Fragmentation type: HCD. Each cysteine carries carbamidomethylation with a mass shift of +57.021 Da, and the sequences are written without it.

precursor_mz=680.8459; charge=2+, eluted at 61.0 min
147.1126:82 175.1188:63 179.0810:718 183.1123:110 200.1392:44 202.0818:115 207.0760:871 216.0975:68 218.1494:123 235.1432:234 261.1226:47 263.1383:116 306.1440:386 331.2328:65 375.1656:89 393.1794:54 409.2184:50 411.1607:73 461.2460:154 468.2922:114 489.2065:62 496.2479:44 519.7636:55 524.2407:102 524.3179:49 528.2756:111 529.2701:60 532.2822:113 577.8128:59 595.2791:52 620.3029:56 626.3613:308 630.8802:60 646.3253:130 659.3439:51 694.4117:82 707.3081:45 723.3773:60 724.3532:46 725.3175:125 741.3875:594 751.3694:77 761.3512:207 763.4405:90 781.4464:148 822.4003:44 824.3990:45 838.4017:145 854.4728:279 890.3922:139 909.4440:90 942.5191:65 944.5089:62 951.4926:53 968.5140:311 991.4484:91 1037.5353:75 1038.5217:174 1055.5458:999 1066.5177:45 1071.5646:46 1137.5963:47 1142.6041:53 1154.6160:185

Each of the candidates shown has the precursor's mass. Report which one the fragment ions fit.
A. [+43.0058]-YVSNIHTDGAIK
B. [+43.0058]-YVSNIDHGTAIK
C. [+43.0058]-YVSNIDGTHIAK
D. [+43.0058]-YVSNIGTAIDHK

Which one? C, [+43.0058]-YVSNIDGTHIAK. The matched b and y ions number 13 for A, 14 for B, 16 for C and 12 for D.

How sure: 0.99
Identified fragments:
- y10, 1055.5458
- b1, 207.0760
- a1, 179.0810
- y7, 741.3875
- b2, 306.1440
- y9, 968.5140
- y6, 626.3613
- y8, 854.4728
- y11, 1154.6160
- y10-17, 1038.5217
- y2, 218.1494
- internal SN, 202.0818
- y4, 468.2922
- y10^2, 528.2756
- b3-18, 375.1656
- y1, 147.1126
- y10-18, 1037.5353
- internal DGTH, 411.1607
- y3, 331.2328
- b4-18, 489.2065
- y7-18, 723.3773
- y11^2, 577.8128
- b5, 620.3029
- y10-17^2, 519.7636
- b3, 393.1794
- y9-17, 951.4926
- internal GTHI, 409.2184
- y11-17, 1137.5963
- y2-18, 200.1392